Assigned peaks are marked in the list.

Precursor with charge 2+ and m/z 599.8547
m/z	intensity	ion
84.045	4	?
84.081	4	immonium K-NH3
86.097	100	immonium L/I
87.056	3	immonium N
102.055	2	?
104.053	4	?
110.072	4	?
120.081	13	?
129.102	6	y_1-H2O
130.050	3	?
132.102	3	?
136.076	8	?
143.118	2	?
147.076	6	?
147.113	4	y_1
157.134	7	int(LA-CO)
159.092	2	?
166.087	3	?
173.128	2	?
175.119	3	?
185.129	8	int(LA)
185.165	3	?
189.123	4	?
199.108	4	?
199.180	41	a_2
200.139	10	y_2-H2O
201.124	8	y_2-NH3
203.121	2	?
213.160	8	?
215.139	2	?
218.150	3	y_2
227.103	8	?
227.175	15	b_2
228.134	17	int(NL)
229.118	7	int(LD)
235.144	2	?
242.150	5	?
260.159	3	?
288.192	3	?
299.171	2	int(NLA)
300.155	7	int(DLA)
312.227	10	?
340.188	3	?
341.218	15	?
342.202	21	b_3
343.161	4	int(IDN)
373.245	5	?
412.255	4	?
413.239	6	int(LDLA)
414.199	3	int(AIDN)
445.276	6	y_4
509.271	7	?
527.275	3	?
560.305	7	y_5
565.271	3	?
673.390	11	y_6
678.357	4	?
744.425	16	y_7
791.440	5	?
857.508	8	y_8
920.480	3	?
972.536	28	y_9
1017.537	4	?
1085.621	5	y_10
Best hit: ILDLAIDNLAK, 99%
PTMs: none
Elemental formula: C54H95N13O17
Precursor mass error: -1.7 ppm
Matched intensity: 68%
Bonds covered: 9 of 10
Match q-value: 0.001
Organism: Nematostella vectensis
Observed mass: 1197.695 Da

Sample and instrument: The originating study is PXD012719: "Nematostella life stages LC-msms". The sample was sourced from Nematostella vectensis. Proteolysis was carried out with trypsin. What were the spectra measured on? Q Exactive. These are deconvoluted peaks, so an ion of higher charge, the precursor included, can appear at its 1+ m/z.